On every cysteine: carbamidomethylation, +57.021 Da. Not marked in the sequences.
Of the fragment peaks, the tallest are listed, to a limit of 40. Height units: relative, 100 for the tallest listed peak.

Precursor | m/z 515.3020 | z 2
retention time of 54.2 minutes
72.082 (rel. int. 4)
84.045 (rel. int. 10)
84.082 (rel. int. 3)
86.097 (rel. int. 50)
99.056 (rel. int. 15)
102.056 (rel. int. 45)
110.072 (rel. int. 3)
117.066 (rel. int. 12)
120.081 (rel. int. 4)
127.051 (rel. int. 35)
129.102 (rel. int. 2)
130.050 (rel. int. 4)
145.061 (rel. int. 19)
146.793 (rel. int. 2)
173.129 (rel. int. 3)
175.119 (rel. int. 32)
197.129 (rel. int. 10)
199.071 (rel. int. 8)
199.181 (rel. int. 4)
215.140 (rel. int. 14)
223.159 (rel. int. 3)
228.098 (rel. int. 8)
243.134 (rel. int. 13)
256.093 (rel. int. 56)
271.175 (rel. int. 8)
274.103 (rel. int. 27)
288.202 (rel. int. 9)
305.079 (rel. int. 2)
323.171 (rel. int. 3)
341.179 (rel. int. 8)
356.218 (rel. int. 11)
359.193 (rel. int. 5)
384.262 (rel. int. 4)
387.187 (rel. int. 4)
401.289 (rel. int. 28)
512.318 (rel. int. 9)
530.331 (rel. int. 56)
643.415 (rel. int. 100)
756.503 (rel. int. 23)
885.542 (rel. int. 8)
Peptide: GSEILELLR
Posterior probability: 99%
Also possible: -
Elemental formula: C45H80N12O15 | Monoisotopic mass: 1028.5866 Da | Precursor mass error: +2.8 ppm | Organism: Sordaria macrospora | Measured neutral mass: 1028.589 Da | Residues whose order the peaks leave open: G1-S2
Labelled peaks:
84.045: Imm-E-H2O
86.097: Imm-L/I
102.056: Imm-E
117.066: a2
127.051: b2-H2O
145.061: b2
175.119: y1
215.140: internal-EI-CO
243.134: internal-EI
256.093: b3-H2O
271.175: y2-NH3
274.103: b3
288.202: y2
356.218: internal-EIL
359.193: a4
384.262: y3-NH3
387.187: b4
401.289: y3
512.318: y4-H2O
530.331: y4
643.415: y5
756.503: y6
885.542: y7

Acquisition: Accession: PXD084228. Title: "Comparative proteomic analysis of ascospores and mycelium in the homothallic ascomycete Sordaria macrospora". Species sampled: Sordaria macrospora. Recorded for this sample: genotype: wild type; medium: SWG medium. Digestion enzyme: trypsin. Recorded with HCD fragmentation (instrument: Q Exactive HF).